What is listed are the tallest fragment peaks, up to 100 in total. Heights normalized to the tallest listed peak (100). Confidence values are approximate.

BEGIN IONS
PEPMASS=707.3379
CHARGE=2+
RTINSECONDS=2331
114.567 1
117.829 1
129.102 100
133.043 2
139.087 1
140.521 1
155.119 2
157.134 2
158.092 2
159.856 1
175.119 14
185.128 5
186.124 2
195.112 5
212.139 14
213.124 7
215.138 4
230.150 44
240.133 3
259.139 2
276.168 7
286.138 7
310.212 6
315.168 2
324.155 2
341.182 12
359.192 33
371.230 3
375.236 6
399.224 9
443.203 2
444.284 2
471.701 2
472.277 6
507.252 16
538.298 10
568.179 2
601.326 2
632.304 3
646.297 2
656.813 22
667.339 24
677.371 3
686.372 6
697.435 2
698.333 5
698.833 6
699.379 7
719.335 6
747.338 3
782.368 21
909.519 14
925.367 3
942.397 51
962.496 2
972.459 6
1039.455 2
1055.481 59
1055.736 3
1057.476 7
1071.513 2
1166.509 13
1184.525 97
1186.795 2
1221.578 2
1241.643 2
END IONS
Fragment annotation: 133.043 -> C(cam) immonium | 158.092 -> y1-NH3 | 175.119 -> y1 | 212.139 -> b2-H2O | 213.124 -> b2-NH3 | 230.150 -> b2 | 259.139 -> y2-NH3 | 276.168 -> y2 | 341.182 -> b3-H2O | 359.192 -> b3 | 371.230 -> int KEL | 375.236 -> y3 | 444.284 -> a4 | 471.701 -> y7++ | 472.277 -> b4 | 538.298 -> y4 | 632.304 -> b5 | 656.813 -> y10++ | 667.339 -> y5 | 698.333 -> precursor-H2O++ | 698.833 -> precursor-H2O++ 13C | 719.335 -> a6 | 747.338 -> b6 | 782.368 -> y6 | 925.367 -> y7-NH3 | 942.397 -> y7 | 1055.481 -> y8 | 1166.509 -> y9-H2O | 1184.525 -> y9
Proposed peptides:
#1 TKELC[Carbamidomethyl]DEYVTR	near certain, 99%
Mods: carbamidomethylation on C5; Calculated monoisotopic mass: 1412.6606 Da; Precursor error: +0.5 ppm; Organism: Bacillus atrophaeus

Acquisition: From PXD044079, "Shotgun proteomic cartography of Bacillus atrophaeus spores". The sample under study is from Bacillus atrophaeus ATCC 9372. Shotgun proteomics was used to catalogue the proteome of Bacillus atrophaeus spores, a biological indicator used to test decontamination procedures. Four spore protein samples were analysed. Experimental condition: strain: ATCC 9372; material: spores; extract: SDS-PAGE single band, trypsin digest. Protease: trypsin. These spectra were measured on Q Exactive HF.